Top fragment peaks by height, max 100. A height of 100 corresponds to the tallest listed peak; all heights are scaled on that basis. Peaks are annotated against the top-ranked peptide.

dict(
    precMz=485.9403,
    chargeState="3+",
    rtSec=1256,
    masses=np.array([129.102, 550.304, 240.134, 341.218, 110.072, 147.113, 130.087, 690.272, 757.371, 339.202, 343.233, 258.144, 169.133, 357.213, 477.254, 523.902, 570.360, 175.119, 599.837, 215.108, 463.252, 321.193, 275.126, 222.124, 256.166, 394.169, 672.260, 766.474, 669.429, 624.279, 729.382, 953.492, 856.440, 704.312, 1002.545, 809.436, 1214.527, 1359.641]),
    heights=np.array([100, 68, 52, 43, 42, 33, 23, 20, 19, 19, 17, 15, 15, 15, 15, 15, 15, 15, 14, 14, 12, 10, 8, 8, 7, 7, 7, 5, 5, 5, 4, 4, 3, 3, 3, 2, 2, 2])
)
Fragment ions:
- 147.113: y1 +K
- 343.233: y3 +PV
- 1002.545: y9
- 550.304: y10++ +P
- 599.837: y11++ +V
- 258.144: b2 +EK
- 357.213: b3 +V
- 129.102: y1-H2O
- 130.087: y1-NH3
- 240.134: b2-H2O
- 339.202: b3-H2O
- 110.072: Imm-H
Top candidate: EKVPGPDRPHPVK (confidence 0.90)
Chemical formula: C65H106N20O18 | Backbone bonds with an ion: 5 of 12 | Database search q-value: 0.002 | Observed mass: 1454.799 Da | Residues whose order the peaks leave open: E1-K2, G5-H10, P11-V12

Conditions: Source organism: Mus musculus. The sample: material: nuclear extract; extract: GFP-trap immunoprecipitate. Peptides were generated by digestion with trypsin. Acquired on Q Exactive HF-X with HCD.